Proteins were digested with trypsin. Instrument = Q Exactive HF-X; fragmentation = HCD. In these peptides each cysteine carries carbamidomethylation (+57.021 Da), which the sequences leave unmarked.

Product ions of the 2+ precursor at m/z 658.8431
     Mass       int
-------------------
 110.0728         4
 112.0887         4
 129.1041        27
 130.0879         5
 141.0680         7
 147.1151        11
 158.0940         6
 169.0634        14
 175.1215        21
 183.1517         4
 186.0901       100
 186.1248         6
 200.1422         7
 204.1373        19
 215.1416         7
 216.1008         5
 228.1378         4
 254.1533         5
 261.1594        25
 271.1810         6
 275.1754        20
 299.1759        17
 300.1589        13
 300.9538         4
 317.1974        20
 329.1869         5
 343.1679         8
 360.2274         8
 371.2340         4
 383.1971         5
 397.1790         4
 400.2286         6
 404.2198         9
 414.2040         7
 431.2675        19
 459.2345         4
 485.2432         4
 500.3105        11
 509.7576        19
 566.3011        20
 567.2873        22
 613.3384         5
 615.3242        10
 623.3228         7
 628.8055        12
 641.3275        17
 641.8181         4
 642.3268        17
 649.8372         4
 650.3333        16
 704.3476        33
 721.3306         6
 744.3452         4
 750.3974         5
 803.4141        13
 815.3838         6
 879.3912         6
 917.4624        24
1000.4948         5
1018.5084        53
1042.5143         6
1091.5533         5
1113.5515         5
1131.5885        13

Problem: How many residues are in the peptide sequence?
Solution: The peptide is 12 residues long.

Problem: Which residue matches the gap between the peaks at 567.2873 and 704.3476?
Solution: The residue mass of histidine (H) is 137.0589, which matches the gap of 137.0603.

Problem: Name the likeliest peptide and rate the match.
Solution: ANITNVHYEAGK - almost certain

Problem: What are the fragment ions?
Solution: b2 = 186.0901 | y9 = 1018.5084 | y6 = 704.3476 | y1-H2O = 129.1041 | y8 = 917.4624 | y5 = 567.2873 | y10++ = 566.3011 | y3 = 275.1754 | y2 = 204.1373 | y9++ = 509.7576 | b3 = 299.1759 | p-NH3++ = 650.3333 | b2-NH3 = 169.0634 | y7 = 803.4141 | y10 = 1131.5885 | y1 = 147.1151 | y4 = 404.2198 | int IT = 215.1416 | y11++ = 623.3228 | int NI-CO = 200.1422 | y2-H2O = 186.1248 | a3 = 271.1810 | b9 = 1042.5143 | a2 = 158.0940 | b4 = 400.2286 | b6 = 613.3384 | b7 = 750.3974 | y1-NH3 = 130.0879 | int TN = 216.1008 | int NIT = 329.1869 | b10 = 1113.5515 | b4-NH3 = 383.1971 | y9-H2O = 1000.4948 | immonium H = 110.0728 | p-H2O++ = 649.8372 | int NI = 228.1378 | y8++ = 459.2345